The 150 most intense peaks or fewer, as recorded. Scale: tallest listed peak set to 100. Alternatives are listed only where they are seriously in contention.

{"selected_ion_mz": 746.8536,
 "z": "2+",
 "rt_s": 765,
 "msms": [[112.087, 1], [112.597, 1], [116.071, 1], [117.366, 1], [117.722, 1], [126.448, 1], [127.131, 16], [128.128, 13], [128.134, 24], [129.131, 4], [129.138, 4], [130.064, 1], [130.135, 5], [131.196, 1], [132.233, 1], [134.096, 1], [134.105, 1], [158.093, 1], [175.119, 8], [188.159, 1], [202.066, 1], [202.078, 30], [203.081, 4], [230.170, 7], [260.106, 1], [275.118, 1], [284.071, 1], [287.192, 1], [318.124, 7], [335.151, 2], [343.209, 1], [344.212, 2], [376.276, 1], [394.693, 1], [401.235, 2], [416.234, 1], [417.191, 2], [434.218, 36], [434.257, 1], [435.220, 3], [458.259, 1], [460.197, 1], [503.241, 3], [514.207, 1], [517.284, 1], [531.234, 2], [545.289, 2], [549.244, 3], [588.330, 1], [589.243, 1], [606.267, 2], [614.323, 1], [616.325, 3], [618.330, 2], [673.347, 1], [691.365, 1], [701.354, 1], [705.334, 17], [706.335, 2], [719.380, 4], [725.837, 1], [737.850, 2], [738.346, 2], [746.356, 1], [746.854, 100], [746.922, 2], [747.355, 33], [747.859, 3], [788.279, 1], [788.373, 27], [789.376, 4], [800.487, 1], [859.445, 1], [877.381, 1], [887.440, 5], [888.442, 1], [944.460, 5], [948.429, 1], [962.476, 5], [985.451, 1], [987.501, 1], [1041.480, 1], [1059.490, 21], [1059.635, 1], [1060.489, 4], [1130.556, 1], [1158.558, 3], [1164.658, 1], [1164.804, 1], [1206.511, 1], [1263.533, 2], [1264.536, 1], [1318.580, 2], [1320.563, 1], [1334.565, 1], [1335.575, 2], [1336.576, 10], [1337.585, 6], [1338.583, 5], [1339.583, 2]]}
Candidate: (+229.16)-GGGGSAGDVGN(+0.98)VC(+57.02)R (99%)
PTMs: a TMT 6/10/11-plex tag on the N-terminus, deamidation on N11 and carbamidomethylation on C13; Precursor mass error: -0.8 ppm; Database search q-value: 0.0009; Protein match: T9SS type A sorting domain-containing protein (EU348_15750, A0A411DQD8); Observed mass: 1491.693 Da
What each peak is: 112.087 [immonium R-NH3] | 127.131 [reporter] | 128.128 [reporter] | 128.134 [reporter] | 129.131 [reporter] | 129.138 [reporter] | 130.135 [reporter] | 158.093 [y1-NH3] | 175.119 [y1] | 230.170 [tag ion] | 260.106 [internal-VC(+57.02)] | 287.192 [b1] | 318.124 [y2-NH3] | 335.151 [y2] | 344.212 [b2] | 401.235 [b3] | 417.191 [y3-NH3] | 434.218 [y3] | 435.220 [y3 13C] | 458.259 [b4] | 531.234 [y4-H2O] | 545.289 [b5] | 549.244 [y4] | 588.330 [a6] | 589.243 [y5-NH3] | 606.267 [y5] | 616.325 [b6] | 673.347 [b7] | 705.334 [y6] | 706.335 [y6 13C] | 737.850 [precursor-H2O++] | 738.346 [precursor-H2O++ 13C] | 746.854 [precursor++] | 747.355 [precursor++ 13C] | 747.859 [precursor++ 13C2] | 788.373 [b8] | 789.376 [b8 13C] | 859.445 [a9] | 877.381 [y8] | 887.440 [b9] | 888.442 [b9 13C] | 944.460 [b10] | 948.429 [y9] | 1041.480 [b11-H2O] | 1059.490 [b11] | 1060.489 [b11 13C] | 1158.558 [b12] | 1206.511 [y13] | 1318.580 [b13]

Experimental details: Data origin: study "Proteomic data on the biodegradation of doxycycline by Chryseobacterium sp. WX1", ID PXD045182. The sample was sourced from Chryseobacterium sp. P567. A doxycycline-degrading bacterium, Chryseobacterium sp. WX1, was studied to understand the molecular basis of doxycycline degradation. Cells were grown in triplicate in degradation medium with or without doxycycline (50 mg/L) for 24 h, and proteomes were compared by TMT-labelled quantitative proteomics, with the pooled TMT sample fractionated into 14 runs. The sample: strain: WX1; material: cells; time: 24 h; medium: doxycycline degradation medium. The proteins were cleaved with trypsin. Which instrument and fragmentation? Orbitrap Exploris 480 and HCD.